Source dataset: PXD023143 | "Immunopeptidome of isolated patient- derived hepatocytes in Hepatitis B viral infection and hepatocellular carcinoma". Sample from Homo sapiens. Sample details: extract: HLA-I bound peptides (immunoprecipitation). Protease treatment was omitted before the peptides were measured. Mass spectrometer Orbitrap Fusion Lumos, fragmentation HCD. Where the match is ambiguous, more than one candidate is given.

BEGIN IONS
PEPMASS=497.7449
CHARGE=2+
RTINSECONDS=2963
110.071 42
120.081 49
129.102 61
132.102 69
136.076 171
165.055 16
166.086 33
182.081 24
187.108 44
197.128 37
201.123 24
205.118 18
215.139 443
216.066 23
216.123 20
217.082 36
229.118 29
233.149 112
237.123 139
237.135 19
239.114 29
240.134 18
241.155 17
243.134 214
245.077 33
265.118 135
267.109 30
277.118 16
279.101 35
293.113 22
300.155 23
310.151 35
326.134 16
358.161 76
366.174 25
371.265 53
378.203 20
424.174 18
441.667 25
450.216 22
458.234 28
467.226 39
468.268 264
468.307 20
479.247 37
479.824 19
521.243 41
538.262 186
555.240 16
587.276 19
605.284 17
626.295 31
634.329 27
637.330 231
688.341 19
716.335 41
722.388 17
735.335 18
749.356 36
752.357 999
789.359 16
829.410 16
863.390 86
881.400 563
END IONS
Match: IEDVSREF 99%
Chemical formula: C43H67N11O16; Calculated mass: 993.4767 Da; Precursor error: -1.5 ppm; Cleavages seen: 5 of 7; From protein: Argininosuccinate synthase (ASS1, P00966)
Ions assigned:
  120.08 imm(F)
  166.09 y1
  187.11 internal-VS
  215.14 a2
  217.08 internal-ED-CO
  243.13 b2
  245.08 internal-ED
  277.12 y2-H2O
  358.16 b3
  458.23 internal-DVSR
  538.26 y4
  637.33 y5
  735.34 y6-NH3
  752.36 y6
  829.41 b7
  863.39 y7-H2O
  881.40 y7
Apparently also in the isolation window: THAPNLDNI, charge 2, m/z 497.75; its peaks: y1 132.10, b2 239.11, b3 310.15, b5 521.24, b6 634.33, b7 749.36